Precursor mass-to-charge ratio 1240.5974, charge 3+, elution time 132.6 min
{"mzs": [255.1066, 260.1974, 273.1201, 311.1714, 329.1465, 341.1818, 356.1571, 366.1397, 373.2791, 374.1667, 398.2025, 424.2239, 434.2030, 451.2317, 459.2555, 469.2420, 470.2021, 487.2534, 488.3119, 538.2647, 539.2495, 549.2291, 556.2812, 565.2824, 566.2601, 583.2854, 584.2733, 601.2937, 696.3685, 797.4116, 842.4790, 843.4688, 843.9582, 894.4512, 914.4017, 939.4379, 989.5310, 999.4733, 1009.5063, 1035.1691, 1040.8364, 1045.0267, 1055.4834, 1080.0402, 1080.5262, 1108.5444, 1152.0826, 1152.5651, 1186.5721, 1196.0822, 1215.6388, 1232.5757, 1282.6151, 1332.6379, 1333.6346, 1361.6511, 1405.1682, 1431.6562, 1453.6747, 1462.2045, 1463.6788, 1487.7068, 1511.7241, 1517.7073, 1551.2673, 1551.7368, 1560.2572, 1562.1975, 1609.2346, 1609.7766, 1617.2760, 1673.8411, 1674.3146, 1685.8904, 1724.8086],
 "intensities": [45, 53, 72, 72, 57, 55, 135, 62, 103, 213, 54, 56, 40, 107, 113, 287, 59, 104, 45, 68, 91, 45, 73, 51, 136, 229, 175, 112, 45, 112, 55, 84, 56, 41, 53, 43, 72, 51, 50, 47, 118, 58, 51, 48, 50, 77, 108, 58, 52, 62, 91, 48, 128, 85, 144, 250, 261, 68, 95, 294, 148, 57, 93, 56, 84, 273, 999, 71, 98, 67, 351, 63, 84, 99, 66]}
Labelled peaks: 260.1974: y2+; 373.2791: y3+; 488.3119: y4+; 842.4790: y7+; 989.5310: y8+; 1215.6388: y10+; 1685.8904: y14+; 843.4688: y14++; 1080.0402: y19++; 1108.5444: y20++; 1152.0826: y21++; 1282.6151: y24++; 1361.6511: y26++; 1405.1682: y27++; 1462.2045: y28++; 1511.7241: y29++; 1560.2572: y30++; 1617.2760: y31++; 1673.8411: y32++; 273.1201: b3+; 374.1667: b4+; 487.2534: b5+; 601.2937: b6+; 797.4116: b8+; 1186.5721: y22-H2O++; 1453.6747: y28-NH3++; 1551.2673: y30-H2O++; 1551.7368: y30-NH3++; 255.1066: b3-H2O+; 356.1571: b4-H2O+; 469.2420: b5-H2O+; 583.2854: b6-H2O+; 584.2733: b6-NH3+; 459.2555: a5+; 311.1714: internal-NPV; 398.2025: internal-PVNS; 470.2021: internal-PAWD; 696.3685: internal-PAWDIL
Candidate: GSQTLNPVNSGTSSSSGAASEDSNIRPEFPAWDILK - 99%
Neutral mass: 3718.770 Da

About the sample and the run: Species sampled: Arabidopsis thaliana. Proteolysis: trypsin. Spectra were acquired on Q Exactive.